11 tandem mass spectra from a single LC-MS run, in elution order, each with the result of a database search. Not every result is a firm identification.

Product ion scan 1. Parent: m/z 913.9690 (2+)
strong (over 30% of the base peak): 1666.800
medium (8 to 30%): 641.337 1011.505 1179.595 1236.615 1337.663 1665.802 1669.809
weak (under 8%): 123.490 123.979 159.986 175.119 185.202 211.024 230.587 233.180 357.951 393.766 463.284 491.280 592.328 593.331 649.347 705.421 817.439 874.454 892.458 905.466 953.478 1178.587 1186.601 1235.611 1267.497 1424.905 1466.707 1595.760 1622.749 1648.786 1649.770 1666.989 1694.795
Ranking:
1. (tmtpro)-GETGPAGPSGAP(ox)GPAGAR (0.35)
2. something unlisted (0.65)
Measured neutral mass: 1825.923 Da
Labelled peaks:
- 175.119: y1
- 641.337: y7
- 953.478: y11
- 1178.587: y14
- 1235.611: y15
- 491.280: b2
- 592.328: b3
- 649.347: b4
- 817.439: b6
- 874.454: b7
- 1186.601: b11
- 463.284: a2
- 905.466: prec-NH3(2+)

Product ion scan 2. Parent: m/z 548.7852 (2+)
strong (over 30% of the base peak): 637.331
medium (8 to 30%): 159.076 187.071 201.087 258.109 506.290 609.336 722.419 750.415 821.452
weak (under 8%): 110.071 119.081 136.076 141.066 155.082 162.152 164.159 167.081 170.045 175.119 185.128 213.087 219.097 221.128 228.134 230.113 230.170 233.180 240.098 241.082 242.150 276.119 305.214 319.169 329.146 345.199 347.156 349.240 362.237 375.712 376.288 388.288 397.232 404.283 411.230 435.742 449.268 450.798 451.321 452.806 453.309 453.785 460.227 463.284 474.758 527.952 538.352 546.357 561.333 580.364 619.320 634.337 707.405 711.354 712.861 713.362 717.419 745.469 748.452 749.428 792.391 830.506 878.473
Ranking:
1. (tmtpro)-GSGMIAGEA (0.99)
Modified residues: a TMTpro tag on the N-terminus | Chemical formula: C39[13C]7H78N10[15N]2O16S | Measured neutral mass: 1095.556 Da
Labelled peaks:
- 219.097: y2
- 276.119: y3
- 347.156: y4
- 362.237: b1
- 449.268: b2
- 506.290: b3
- 637.331: b4
- 750.415: b5
- 821.452: b6
- 878.473: b7
- 201.087: y2-H2O
- 258.109: y3-H2O
- 329.146: y4-H2O
- 619.320: b4-H2O
- 609.336: a4
- 722.419: a5
- 159.076: int GE-CO
- 185.128: int IA
- 187.071: int GE
- 242.150: int IAG
- 305.214: cleaved tag

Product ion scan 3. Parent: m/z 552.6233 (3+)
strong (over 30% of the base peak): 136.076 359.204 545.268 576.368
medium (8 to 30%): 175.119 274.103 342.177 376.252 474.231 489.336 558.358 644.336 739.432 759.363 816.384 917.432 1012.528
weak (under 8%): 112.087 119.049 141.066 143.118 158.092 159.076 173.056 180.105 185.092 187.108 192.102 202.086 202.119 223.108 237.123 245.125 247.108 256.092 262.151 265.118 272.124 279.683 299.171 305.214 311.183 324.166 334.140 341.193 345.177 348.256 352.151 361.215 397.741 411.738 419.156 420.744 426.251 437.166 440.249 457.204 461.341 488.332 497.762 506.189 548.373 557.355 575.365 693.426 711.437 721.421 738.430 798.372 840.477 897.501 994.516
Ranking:
1. (tmtpro)-AISYTGDVADPSR (0.99)
Modified residues: a TMTpro tag on the N-terminus | Chemical formula: C65[13C]7H115N17[15N]2O25 | Measured neutral mass: 1654.848 Da
Labelled peaks:
- 175.119: y1
- 262.151: y2
- 359.204: y3
- 180.105: y3(2+)
- 474.231: y4
- 545.268: y5
- 644.336: y6
- 759.363: y7
- 816.384: y8
- 917.432: y9
- 376.252: b1
- 489.336: b2
- 576.368: b3
- 739.432: b4
- 840.477: b5
- 897.501: b6
- 1012.528: b7
- 158.092: y1-NH3
- 245.125: y2-NH3
- 341.193: y3-H2O
- 342.177: y3-NH3
- 457.204: y4-NH3
- 798.372: y8-H2O
- 558.358: b3-H2O
- 721.421: b4-H2O
- 994.516: b7-H2O
- 348.256: a1
- 461.341: a2
- 548.373: a3
- 711.437: a4
- 141.066: int TG-H2O
- 159.076: int TG
- 173.056: int GD
- 185.092: int PS
- 237.123: int YT-CO
- 247.108: int YT-H2O
- 256.092: int TGD-H2O
- 265.118: int YT
- 272.124: int GDV
- 274.103: int TGD
- 334.140: int SYT-H2O
- 352.151: int SYT
- 437.166: int YTGD
- 112.087: R-NH3 immonium
- 136.076: Y immonium
- 305.214: cleaved tag

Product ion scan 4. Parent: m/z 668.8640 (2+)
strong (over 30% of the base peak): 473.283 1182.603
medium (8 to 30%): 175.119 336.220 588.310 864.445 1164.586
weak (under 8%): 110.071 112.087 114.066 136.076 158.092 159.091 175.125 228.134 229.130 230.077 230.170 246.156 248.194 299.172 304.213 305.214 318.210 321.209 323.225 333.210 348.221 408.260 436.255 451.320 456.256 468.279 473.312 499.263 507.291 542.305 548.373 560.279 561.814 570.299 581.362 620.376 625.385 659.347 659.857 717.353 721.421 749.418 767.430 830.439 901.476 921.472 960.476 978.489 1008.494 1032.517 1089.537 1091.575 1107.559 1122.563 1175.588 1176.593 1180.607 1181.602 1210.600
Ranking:
1. (tmtpro)-MALEN(deam)GGLAR (0.99)
Modified residues: a TMTpro tag on the N-terminus and deamidation on N5 | Chemical formula: C50[13C]7H98N14[15N]2O18S | Measured neutral mass: 1335.713 Da
Labelled peaks:
- 175.119: y1
- 246.156: y2
- 473.283: y5
- 588.310: y6
- 717.353: y7
- 830.439: y8
- 901.476: y9
- 436.255: b1
- 507.291: b2
- 620.376: b3
- 749.418: b4
- 864.445: b5
- 921.472: b6
- 978.489: b7
- 1091.575: b8
- 158.092: y1-NH3
- 229.130: y2-NH3
- 456.256: y5-NH3
- 960.476: b7-H2O
- 408.260: a1
- 721.421: a4
- 659.857: prec-H2O(2+)
- 228.134: int GGL
- 230.077: int N(deam)GG
- 299.172: int GGLA
- 112.087: R-NH3 immonium
- 305.214: cleaved tag

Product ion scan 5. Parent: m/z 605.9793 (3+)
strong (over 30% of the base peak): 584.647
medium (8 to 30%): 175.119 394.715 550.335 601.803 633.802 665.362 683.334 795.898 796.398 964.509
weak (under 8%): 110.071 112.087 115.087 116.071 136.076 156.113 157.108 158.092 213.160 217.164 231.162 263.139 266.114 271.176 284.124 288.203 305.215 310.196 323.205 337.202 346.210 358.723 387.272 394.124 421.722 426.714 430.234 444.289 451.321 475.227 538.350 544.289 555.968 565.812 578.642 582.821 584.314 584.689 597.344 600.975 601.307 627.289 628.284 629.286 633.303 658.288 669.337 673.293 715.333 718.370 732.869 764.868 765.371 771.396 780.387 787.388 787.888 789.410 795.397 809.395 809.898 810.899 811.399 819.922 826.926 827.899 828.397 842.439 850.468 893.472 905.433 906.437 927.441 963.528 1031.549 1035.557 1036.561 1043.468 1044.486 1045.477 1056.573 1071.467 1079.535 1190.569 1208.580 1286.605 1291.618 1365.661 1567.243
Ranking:
1. (tmtpro)-RM(ox)EDALDN(deam)YVIR (0.99)
Modified residues: a TMTpro tag on the N-terminus, oxidation on M2 and deamidation on N8 | Chemical formula: C71[13C]7H127N19[15N]2O26S | Measured neutral mass: 1814.916 Da
Labelled peaks:
- 175.119: y1
- 288.203: y2
- 387.272: y3
- 550.335: y4
- 665.362: y5
- 780.387: y6
- 893.472: y7
- 964.509: y8
- 1079.535: y9
- 1208.580: y10
- 231.162: b1(2+)
- 426.714: b4(2+)
- 633.802: b8(2+)
- 715.333: b9(2+)
- 764.868: b10(2+)
- 157.108: y1-H2O
- 158.092: y1-NH3
- 271.176: y2-NH3
- 1190.569: y10-H2O
- 1291.618: y11-CH4SO
- 906.437: b5-NH3
- 1365.661: b9-CH4SO
- 584.647: prec-CH4SO(3+)
- 394.124: int DN(deam)Y
- 112.087: R-NH3 immonium
- 136.076: Y immonium
- 305.215: cleaved tag
- 765.371: b10(2+) 13C

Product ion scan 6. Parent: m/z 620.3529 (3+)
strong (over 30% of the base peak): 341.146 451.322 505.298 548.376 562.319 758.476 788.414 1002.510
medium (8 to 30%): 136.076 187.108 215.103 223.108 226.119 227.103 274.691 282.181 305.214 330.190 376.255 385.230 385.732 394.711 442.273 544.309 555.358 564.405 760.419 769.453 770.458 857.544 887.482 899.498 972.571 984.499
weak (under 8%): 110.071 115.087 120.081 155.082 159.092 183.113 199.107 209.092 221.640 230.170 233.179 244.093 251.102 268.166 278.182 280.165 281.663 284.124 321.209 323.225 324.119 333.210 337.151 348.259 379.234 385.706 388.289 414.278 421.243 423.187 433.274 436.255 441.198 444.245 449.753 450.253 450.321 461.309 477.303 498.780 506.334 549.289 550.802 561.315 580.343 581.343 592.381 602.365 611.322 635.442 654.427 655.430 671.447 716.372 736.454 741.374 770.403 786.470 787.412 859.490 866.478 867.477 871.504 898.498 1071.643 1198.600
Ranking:
1. (tmtpro)-AEGPEVDVN(-nh3)LPK(tmtpro) (0.75)
2. something unlisted (0.25)
Measured neutral mass: 1858.037 Da
Labelled peaks:
- 451.322: y1
- 548.376: y2
- 274.691: y2(2+)
- 758.476: y4
- 857.544: y5
- 972.571: y6
- 1071.643: y7
- 376.255: b1
- 505.298: b2
- 562.319: b3
- 788.414: b5
- 887.482: b6
- 1002.510: b7
- 1198.600: b9
- 544.309: b3-H2O
- 770.403: b5-H2O
- 984.499: b7-H2O
- 348.259: a1
- 477.303: a2
- 760.419: a5
- 859.490: a6
- 155.082: int GP
- 187.108: int VD-CO
- 199.107: int PE-CO
- 209.092: int PE-H2O
- 215.103: int VD
- 227.103: int PE
- 284.124: int EGP
- 441.198: int PEVD
- 305.214: cleaved tag

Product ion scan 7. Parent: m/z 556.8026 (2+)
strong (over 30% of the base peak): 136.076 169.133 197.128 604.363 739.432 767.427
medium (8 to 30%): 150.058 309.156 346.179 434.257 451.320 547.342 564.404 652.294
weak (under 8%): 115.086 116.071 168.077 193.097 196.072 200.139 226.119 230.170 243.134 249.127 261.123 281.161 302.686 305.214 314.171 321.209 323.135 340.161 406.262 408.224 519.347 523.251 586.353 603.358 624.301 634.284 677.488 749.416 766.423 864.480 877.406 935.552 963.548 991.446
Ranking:
1. (tmtpro)-EIGYPVM (0.99)
Modified residues: a TMTpro tag on the N-terminus | Chemical formula: C45[13C]7H82N8[15N]2O14S | Measured neutral mass: 1111.591 Da
Labelled peaks:
- 150.058: y1
- 249.127: y2
- 346.179: y3
- 434.257: b1
- 547.342: b2
- 604.363: b3
- 767.427: b4
- 864.480: b5
- 963.548: b6
- 586.353: b3-H2O
- 749.416: b4-H2O
- 406.262: a1
- 519.347: a2
- 739.432: a4
- 935.552: a6
- 169.133: int PV-CO
- 197.128: int PV
- 261.123: int YP
- 136.076: Y immonium
- 305.214: cleaved tag

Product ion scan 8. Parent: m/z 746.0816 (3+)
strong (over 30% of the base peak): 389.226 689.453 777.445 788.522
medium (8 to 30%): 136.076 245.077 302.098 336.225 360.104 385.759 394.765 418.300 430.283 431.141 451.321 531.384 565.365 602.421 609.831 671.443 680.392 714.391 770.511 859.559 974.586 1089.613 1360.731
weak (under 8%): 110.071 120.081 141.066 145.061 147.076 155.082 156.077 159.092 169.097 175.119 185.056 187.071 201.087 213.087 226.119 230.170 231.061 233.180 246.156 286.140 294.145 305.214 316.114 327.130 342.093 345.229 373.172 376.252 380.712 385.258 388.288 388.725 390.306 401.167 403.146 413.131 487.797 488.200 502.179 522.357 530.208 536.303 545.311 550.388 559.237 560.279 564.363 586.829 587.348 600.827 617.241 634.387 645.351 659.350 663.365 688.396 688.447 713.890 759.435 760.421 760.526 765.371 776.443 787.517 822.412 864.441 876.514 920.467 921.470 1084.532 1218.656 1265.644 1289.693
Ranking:
1. (tmtpro)-LIASVADDEAAVPN(deam)NK(tmtpro) (0.95)
Modified residues: a TMTpro tag on the N-terminus, deamidation on N14 and a TMTpro tag on K16 | Chemical formula: C85[13C]14H164N20[15N]4O33 | Measured neutral mass: 2235.223 Da
Labelled peaks:
- 451.321: y1
- 565.365: y2
- 680.392: y3
- 777.445: y4
- 389.226: y4(2+)
- 876.514: y5
- 418.300: b1
- 531.384: b2
- 602.421: b3
- 689.453: b4
- 788.522: b5
- 859.559: b6
- 974.586: b7
- 1089.613: b8
- 1218.656: b9
- 1289.693: b10
- 1360.731: b11
- 663.365: y3-NH3
- 759.435: y4-H2O
- 760.421: y4-NH3
- 380.712: y4-NH3(2+)
- 671.443: b4-H2O
- 770.511: b5-H2O
- 390.306: a1
- 760.526: a5
- 187.071: int AD
- 201.087: int EA
- 213.087: int PN(deam)
- 231.061: int DD
- 245.077: int DE
- 286.140: int VAD
- 302.098: int ADD
- 316.114: int DEA
- 327.130: int PN(deam)N
- 342.093: int DDE-H2O
- 360.104: int DDE
- 373.172: int SVAD
- 401.167: int VADD
- 431.141: int ADDE
- 305.214: cleaved tag

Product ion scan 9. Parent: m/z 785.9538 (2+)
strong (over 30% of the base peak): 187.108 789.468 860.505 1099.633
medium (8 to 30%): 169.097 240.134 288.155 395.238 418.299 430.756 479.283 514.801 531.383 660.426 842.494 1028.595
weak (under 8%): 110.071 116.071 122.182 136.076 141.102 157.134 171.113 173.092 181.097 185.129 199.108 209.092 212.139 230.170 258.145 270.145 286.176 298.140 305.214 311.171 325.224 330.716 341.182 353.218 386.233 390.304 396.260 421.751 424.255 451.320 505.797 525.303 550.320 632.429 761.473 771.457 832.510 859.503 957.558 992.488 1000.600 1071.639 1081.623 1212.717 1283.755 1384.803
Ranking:
1. (tmtpro)-IIEEAPAAIATPA (0.99)
Modified residues: a TMTpro tag on the N-terminus | Chemical formula: C65[13C]7H120N14[15N]2O22 | Measured neutral mass: 1569.893 Da
Labelled peaks:
- 187.108: y2
- 288.155: y3
- 418.299: b1
- 531.383: b2
- 660.426: b3
- 789.468: b4
- 860.505: b5
- 957.558: b6
- 1028.595: b7
- 1099.633: b8
- 1212.717: b9
- 1283.755: b10
- 1384.803: b11
- 169.097: y2-H2O
- 270.145: y3-H2O
- 341.182: y4-H2O
- 525.303: y6-H2O
- 771.457: b4-H2O
- 842.494: b5-H2O
- 1081.623: b8-H2O
- 390.304: a1
- 632.429: a3
- 761.473: a4
- 832.510: a5
- 1000.600: a7
- 1071.639: a8
- 157.134: int AI-CO
- 171.113: int TP-CO
- 173.092: int AT
- 181.097: int TP-H2O
- 185.129: int AI
- 199.108: int TP
- 240.134: int APA
- 286.176: int IAT
- 298.140: int EAP
- 311.171: int APAA
- 353.218: int PAAI
- 424.255: int PAAIA
- 305.214: cleaved tag

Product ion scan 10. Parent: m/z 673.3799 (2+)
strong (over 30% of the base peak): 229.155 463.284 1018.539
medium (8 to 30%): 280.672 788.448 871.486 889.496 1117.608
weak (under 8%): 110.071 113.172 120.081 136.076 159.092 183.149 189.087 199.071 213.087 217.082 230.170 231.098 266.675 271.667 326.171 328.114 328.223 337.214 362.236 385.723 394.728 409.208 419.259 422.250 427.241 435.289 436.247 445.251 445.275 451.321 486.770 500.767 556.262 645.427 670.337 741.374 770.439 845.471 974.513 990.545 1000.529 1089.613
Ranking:
1. (tmtpro)-GTPLDTEVPL (0.99)
Modified residues: a TMTpro tag on the N-terminus | Chemical formula: C54[13C]7H101N11[15N]2O20 | Measured neutral mass: 1344.745 Da
Labelled peaks:
- 229.155: y2
- 328.223: y3
- 362.236: b1
- 463.284: b2
- 788.448: b5
- 889.496: b6
- 1018.539: b7
- 1117.608: b8
- 445.275: b2-H2O
- 770.439: b5-H2O
- 871.486: b6-H2O
- 1000.529: b7-H2O
- 435.289: a2
- 990.545: a7
- 1089.613: a8
- 189.087: int DT-CO
- 199.071: int DT-H2O
- 213.087: int TE-H2O
- 217.082: int DT
- 231.098: int TE
- 326.171: int PLD
- 556.262: int PLDTE

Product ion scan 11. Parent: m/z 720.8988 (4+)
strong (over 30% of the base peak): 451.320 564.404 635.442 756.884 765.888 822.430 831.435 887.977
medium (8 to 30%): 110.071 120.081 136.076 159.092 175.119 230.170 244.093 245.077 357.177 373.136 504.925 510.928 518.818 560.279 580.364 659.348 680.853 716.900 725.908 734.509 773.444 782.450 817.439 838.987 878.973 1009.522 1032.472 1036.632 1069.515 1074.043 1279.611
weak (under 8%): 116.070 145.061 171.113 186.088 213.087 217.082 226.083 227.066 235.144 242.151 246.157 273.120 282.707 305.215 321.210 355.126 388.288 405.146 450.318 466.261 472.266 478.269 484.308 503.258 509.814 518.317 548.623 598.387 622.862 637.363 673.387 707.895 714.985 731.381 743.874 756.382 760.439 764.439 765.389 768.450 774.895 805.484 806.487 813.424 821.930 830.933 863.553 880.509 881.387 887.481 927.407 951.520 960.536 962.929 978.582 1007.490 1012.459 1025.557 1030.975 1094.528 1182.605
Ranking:
1. (tmtpro)-K(tmtpro)ETS(ph)PETSLIQDEVALK(tmtpro) (0.98)
Modified residues: a TMTpro tag on the N-terminus, a TMTpro tag on K1, phosphorylation on S4 and a TMTpro tag on K17 | Chemical formula: C105[13C]21H214N23[15N]6O43P | Measured neutral mass: 2879.566 Da
Labelled peaks:
- 451.320: y1
- 564.404: y2
- 282.707: y2(2+)
- 635.442: y3
- 734.509: y4
- 863.553: y5
- 978.582: y6
- 484.308: b3(2+)
- 680.853: b6(2+)
- 731.381: b7(2+)
- 774.895: b8(2+)
- 831.435: b9(2+)
- 887.977: b10(2+)
- 1009.522: b12(2+)
- 1074.043: b13(2+)
- 1036.632: b4-H3PO4
- 518.818: b4-H3PO4(2+)
- 725.908: b8-H3PO4(2+)
- 765.888: b8-H2O(2+)
- 782.450: b9-H3PO4(2+)
- 822.430: b9-H2O(2+)
- 838.987: b10-H3PO4(2+)
- 878.973: b10-H2O(2+)
- 960.536: b12-H3PO4(2+)
- 171.113: int VA
- 217.082: int DE-CO
- 227.066: int DE-H2O
- 242.151: int IQ
- 244.093: int QD
- 245.077: int DE
- 355.126: int QDE-H2O
- 357.177: int IQD
- 373.136: int QDE
- 305.215: cleaved tag

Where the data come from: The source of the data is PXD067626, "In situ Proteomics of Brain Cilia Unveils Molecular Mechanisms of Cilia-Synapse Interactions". The sample was taken from Mus musculus. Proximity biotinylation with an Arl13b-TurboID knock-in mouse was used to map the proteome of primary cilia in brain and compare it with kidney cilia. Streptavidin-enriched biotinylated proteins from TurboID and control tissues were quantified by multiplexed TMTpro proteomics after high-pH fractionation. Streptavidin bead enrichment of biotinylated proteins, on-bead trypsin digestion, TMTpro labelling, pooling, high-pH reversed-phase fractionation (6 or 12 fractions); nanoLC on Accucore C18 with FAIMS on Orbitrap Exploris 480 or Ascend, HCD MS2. Sample conditions: extract: streptavidin-enriched biotinylated proteins; fraction: fraction 3. Cleaved with trypsin. Which fragmentation method? HCD.